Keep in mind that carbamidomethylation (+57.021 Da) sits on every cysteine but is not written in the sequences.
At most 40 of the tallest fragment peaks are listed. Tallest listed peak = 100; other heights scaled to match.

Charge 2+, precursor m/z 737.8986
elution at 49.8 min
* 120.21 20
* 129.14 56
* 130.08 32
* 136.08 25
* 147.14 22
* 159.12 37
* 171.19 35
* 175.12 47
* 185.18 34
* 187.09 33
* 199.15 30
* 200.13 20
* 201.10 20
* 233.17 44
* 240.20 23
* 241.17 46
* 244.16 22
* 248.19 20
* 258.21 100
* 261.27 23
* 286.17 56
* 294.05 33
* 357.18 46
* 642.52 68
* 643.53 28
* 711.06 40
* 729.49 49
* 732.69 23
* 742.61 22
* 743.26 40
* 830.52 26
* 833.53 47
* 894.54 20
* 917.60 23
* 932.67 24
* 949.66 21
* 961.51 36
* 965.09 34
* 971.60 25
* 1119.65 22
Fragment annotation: 175.12 is y1+; 642.52 is y5+; 971.60 is y8+; 199.15 is b2+; 286.17 is b3+; 357.18 is b4+; 833.53 is b8+; 171.19 is a2+; 258.21 is a3+; 120.21 is imm F; 643.53 is y5+ iso1
Candidates, best first:
#1 TPSAFTLDPEIKR, probability 99%
PTMs: none | Molecular formula: C66H107N17O21 | Error: -0.1 ppm | Cleavages seen: 6 of 12 | From protein: ATP-binding protein (MSMEI_0984, I7FAX8) | Order taken from the database: T1-P2, T6-D8, P9-K12

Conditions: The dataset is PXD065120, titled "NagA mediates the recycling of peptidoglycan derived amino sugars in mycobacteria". Sample from Mycolicibacterium smegmatis. Cleavage enzyme: trypsin. Acquisition instrument: Orbitrap Fusion. The fragment scans are low resolution (about ±0.5 m/z).